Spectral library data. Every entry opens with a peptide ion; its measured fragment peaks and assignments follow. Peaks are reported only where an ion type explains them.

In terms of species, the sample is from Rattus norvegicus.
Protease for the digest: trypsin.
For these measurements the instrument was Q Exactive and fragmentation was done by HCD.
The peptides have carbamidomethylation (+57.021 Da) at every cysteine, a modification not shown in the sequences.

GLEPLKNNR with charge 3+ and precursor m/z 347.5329
143.118: 0.917 "a_2"
158.093: 0.240 "y_1-NH3"
171.113: 0.220 "b_2"
175.119: 1.000 "y_1"
289.165: 0.086 "y_2"
403.205: 0.257 "y_3"
426.741: 0.121 "y_7-H2O++"
531.298: 0.506 "y_4"
644.385: 0.274 "y_5"
Confidence in the match: 99%

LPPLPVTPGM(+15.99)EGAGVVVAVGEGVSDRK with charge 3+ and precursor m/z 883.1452
183.149: 0.780 "a_2"
211.144: 0.831 "b_2"
303.214: 0.309 "y_2"
308.197: 0.991 "b_3"
393.285: 0.390 "a_4"
421.281: 0.742 "b_4"
617.394: 0.293 "b_6"
661.368: 0.300 "y_6"
718.455: 0.285 "b_7"
847.425: 1.000 "y_8"
946.491: 0.510 "y_9"
1017.534: 0.803 "y_10"
1114.083: 0.572 "y_23++"
1116.599: 0.594 "y_11"
1215.666: 0.451 "y_12"
1219.158: 0.289 "y_25++"
1333.663: 0.281 "b_14"
Confidence in the match: 99%

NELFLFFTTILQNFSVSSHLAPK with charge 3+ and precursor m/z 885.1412
147.113: 0.048 "y_1"
216.098: 0.438 "a_2"
226.082: 0.206 "b_2-H2O"
233.165: 0.164 "int(LF-CO)"
244.093: 1.000 "b_2"
244.166: 0.379 "y_2"
261.160: 0.283 "int(LF)"
267.149: 0.056 "int(FF-CO)"
295.146: 0.056 "int(FF)"
298.176: 0.061 "y_3-NH3"
315.203: 0.201 "y_3"
329.181: 0.102 "a_3"
339.166: 0.086 "b_3-H2O"
340.149: 0.118 "b_3-NH3"
357.177: 0.922 "b_3"
374.244: 0.062 "int(LFL)"
408.228: 0.112 "int(FLF)"
428.287: 0.060 "y_4"
463.256: 0.049 "y_9++"
487.218: 0.074 "b_4-NH3"
504.244: 0.206 "b_4"
565.347: 0.069 "y_5"
617.331: 0.063 "b_5"
652.383: 0.067 "y_6"
739.407: 0.236 "y_7"
838.477: 0.100 "y_8"
925.509: 0.280 "y_9"
945.513: 0.050 "y_17++"
1072.573: 0.201 "y_10"
1113.570: 0.049 "b_9"
1186.618: 0.385 "y_11"
1297.662: 0.192 "y_12-NH3"
1314.677: 0.363 "y_12"
1410.732: 0.048 "y_13-NH3"
1427.762: 0.481 "y_13"
1540.858: 0.127 "y_14"
1641.891: 0.083 "y_15"
1742.936: 0.074 "y_16"
Confidence in the match: 99%